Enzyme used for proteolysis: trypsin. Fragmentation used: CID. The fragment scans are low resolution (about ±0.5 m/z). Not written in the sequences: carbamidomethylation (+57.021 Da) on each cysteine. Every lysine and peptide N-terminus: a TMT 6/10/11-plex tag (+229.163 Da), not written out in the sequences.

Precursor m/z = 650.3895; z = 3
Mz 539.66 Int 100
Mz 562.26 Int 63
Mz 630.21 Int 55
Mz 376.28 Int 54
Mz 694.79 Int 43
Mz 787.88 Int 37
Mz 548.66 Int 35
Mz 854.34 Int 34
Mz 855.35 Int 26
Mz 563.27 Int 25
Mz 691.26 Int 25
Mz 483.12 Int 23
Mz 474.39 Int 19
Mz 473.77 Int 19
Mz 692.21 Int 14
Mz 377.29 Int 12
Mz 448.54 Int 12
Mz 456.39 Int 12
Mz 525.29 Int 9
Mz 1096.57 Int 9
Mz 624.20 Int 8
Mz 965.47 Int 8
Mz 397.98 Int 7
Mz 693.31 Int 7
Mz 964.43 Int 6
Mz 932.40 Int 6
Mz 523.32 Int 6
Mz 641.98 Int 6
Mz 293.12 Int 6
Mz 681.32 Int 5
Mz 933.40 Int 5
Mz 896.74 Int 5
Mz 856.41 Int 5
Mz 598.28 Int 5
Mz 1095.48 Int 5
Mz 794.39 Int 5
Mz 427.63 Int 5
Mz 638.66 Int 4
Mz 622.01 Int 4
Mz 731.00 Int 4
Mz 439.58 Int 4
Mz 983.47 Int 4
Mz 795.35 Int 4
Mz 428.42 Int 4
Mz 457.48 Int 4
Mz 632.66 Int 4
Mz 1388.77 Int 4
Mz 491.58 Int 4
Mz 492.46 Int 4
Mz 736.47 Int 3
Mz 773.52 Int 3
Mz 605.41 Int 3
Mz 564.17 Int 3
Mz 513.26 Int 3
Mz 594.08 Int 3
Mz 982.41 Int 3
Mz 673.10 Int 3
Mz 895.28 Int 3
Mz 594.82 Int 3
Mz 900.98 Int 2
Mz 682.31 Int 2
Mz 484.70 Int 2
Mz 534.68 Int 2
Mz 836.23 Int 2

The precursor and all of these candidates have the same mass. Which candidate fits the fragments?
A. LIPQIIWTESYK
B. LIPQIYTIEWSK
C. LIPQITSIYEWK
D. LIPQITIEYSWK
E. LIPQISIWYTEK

Answer: C, LIPQITSIYEWK. Matches (b and y ions) = 7 for A, 4 for B, 12 for C, 6 for D and 5 for E.

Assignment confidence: confident
Matched peaks:
- y1, 376.28
- y1+i, 377.29
- b6²⁺, 448.54
- b2, 456.39
- b2+i, 457.48
- a3, 525.29
- b8-H2O²⁺, 539.66
- b8²⁺, 548.66
- y2, 562.26
- y2+i, 563.27
- b9²⁺, 630.21
- b4, 681.32
- b4+i, 682.31
- y3, 691.26
- y3+i, 692.21
- b10²⁺, 694.79
- b11²⁺, 787.88
- b5, 794.39
- y4, 854.34
- b7, 982.41
- b8, 1095.48